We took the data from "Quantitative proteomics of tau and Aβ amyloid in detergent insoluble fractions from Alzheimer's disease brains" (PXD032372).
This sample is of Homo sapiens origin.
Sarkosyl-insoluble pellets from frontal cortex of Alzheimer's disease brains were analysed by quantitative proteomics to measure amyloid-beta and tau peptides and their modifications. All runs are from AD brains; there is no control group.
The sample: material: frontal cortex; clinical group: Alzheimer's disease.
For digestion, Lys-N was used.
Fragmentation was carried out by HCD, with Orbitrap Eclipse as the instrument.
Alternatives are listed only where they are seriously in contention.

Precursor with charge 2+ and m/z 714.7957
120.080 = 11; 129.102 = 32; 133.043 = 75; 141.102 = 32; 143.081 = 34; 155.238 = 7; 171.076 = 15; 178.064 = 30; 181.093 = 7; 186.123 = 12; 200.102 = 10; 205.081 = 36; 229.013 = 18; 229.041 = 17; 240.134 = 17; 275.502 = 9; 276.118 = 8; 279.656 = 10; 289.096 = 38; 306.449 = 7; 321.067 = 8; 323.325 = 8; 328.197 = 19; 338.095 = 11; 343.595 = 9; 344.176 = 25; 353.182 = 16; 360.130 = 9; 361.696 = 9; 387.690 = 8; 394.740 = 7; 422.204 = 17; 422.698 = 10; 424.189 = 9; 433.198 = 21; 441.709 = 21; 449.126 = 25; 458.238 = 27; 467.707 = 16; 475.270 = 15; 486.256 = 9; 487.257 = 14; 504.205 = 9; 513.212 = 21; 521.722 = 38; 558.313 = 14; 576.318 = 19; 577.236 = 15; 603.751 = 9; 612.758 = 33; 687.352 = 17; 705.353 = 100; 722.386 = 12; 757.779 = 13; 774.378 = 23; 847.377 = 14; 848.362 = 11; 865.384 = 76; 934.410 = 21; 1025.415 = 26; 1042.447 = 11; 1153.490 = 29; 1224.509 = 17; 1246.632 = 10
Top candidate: [Carbamidomethyl]-KAAFTEC[Carbamidomethyl]C[Carbamidomethyl]QAAD
Confidence in the match: more likely than not
Could also be: K[Carbamidomethyl]AAFTEC[Carbamidomethyl]C[Carbamidomethyl]QAAD, less likely
The site of the modification is ambiguous.
From protein: Albumin (ALB, P02768)
Protein positions: 186-197
Organism: Homo sapiens
What each peak is for the first candidate:
120.080  immonium F
133.043  immonium C(cam)
143.081  int. AA
186.123  b1
200.102  int. QA
205.081  y2
240.134  b2-NH3
276.118  y3
289.096  int. C[Carbamidomethyl]Q
321.067  int. C[Carbamidomethyl]C[Carbamidomethyl]
328.197  b3
344.176  b6-H2O(2+)
353.182  b6(2+)
424.189  b7-H2O(2+)
433.198  b7(2+)
449.126  int. C[Carbamidomethyl]C[Carbamidomethyl]Q
458.238  b4-NH3
475.270  b4
504.205  b8-H2O(2+)
513.212  b8(2+)
576.318  b5
577.236  b9(2+)
603.751  b10-H2O(2+)
612.758  b10(2+)
687.352  b6-H2O
705.353  b6
847.377  b7-H2O
848.362  b7-NH3
865.384  b7
1025.415  b8
1224.509  b10